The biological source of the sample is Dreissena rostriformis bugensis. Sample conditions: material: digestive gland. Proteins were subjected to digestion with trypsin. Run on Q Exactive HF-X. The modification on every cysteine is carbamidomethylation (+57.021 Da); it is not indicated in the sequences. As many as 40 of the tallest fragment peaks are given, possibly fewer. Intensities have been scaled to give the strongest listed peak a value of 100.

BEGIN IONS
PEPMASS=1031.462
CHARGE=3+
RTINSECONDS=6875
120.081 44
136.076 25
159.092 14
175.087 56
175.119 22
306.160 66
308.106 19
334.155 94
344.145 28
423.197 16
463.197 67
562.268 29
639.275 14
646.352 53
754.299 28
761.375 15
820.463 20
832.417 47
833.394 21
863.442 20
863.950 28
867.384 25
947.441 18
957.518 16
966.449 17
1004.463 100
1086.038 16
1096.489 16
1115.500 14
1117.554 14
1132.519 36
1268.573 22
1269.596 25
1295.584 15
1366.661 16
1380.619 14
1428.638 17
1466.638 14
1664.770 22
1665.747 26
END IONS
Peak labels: no assignments
Best match: unknown